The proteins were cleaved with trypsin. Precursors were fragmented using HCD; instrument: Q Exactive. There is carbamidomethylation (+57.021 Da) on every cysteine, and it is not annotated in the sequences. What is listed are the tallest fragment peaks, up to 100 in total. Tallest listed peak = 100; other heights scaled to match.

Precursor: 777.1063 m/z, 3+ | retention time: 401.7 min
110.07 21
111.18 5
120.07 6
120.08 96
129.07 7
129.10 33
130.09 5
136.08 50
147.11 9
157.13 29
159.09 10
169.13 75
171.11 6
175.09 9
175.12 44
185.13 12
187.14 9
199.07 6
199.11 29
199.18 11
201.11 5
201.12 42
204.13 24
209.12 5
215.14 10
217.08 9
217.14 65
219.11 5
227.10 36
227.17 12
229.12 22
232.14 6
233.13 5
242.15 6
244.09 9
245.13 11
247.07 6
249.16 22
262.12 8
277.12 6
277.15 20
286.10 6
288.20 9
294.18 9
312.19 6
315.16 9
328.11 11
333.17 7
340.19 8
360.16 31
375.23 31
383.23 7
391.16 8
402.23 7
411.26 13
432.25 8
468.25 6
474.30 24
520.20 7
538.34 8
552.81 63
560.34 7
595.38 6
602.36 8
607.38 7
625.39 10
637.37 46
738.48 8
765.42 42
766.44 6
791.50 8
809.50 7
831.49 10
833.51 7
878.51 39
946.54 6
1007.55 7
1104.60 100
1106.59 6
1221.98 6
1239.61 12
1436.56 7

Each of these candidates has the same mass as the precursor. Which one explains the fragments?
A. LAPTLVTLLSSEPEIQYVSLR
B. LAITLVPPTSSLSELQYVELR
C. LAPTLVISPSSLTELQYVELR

The answer is A.

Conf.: 99%
Ions assigned: 175.12 [y1 +R], 288.20 [y2 +L], 375.23 [y3 +S], 474.30 [y4 +V], 637.37 [y5 +Y], 765.42 [y6 +Q], 878.51 [y7 +I], 1007.55 [y8 +E], 1104.60 [y9 +P], 552.81 [y9(2+)], 185.13 [b2 +LA], 383.23 [b4 +PT], 595.38 [b6 +LV], 809.50 [b8 +TL], 791.50 [b8-H2O], 157.13 [a2], 294.18 [int. PTL-H2O], 312.19 [int. PTL], 340.19 [int. PEI], 411.26 [int. PTLV], 468.25 [int. PEIQ], 625.39 [int. PTLVTL], 136.08 [imm. Y]